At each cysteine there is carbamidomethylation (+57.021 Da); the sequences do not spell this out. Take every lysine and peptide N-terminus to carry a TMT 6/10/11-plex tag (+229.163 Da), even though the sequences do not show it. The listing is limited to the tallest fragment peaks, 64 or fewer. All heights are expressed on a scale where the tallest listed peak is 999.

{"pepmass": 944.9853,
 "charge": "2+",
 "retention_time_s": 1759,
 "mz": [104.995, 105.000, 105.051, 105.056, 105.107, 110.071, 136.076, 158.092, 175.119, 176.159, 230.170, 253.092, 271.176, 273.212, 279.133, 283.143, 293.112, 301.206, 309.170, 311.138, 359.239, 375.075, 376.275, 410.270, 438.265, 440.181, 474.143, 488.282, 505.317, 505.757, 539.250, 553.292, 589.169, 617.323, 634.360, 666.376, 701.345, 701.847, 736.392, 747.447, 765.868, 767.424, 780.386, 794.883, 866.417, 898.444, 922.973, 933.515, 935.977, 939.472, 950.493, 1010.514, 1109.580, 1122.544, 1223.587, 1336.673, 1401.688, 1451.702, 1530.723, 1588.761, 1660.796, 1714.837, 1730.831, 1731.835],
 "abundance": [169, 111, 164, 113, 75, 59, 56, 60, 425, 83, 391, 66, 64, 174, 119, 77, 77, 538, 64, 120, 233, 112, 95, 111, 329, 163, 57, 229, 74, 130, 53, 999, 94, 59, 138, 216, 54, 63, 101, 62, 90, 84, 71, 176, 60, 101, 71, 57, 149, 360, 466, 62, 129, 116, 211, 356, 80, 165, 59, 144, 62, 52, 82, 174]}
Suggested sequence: AHDITGDAVYEEALR
Est. probability: 99%
Molecular formula: C79[13C]4H130N21[15N]O28 | Calculated monoisotopic mass: 1887.9529 Da | Cleavages seen: 12 of 14 | Order taken from the database: G6-D7, A13-L14
Matched peaks: 110.071 -> imm H | 136.076 -> imm Y | 158.092 -> y1-NH3+ | 175.119 -> y1+ | 230.170 -> intact tag | 253.092 -> internal-HD | 271.176 -> y2-NH3+ | 273.212 -> a1+ | 293.112 -> internal-YE | 301.206 -> b1+ | 359.239 -> y3+ | 410.270 -> a2+ | 438.265 -> b2+ | 488.282 -> y4+ | 505.757 -> b8++ | 553.292 -> b3+ | 617.323 -> y5+ | 666.376 -> b4+ | 701.345 -> b11++ | 701.847 -> b11++ 13C | 765.868 -> b12++ | 767.424 -> b5+ | 780.386 -> y6+ | 794.883 -> y14++ | 935.977 -> precursor-H2O++ | 939.472 -> b7+ | 950.493 -> y8+ | 1010.514 -> b8+ | 1109.580 -> b9+ | 1122.544 -> y10+ | 1223.587 -> y11+ | 1336.673 -> y12+ | 1401.688 -> b11+ | 1451.702 -> y13+ | 1530.723 -> b12+ | 1588.761 -> y14+ | 1714.837 -> b14+

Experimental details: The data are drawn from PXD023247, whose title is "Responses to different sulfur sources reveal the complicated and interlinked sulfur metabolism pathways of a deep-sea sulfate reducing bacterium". The sample under study is from Oceanidesulfovibrio marinus. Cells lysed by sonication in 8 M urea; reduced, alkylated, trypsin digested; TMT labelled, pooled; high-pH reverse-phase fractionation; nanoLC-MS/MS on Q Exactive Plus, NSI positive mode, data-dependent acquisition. Sample details: run type: fraction series; strain: CS1; material: cells. Protease for the digest: trypsin. Spectra were recorded on Q Exactive Plus using HCD fragmentation.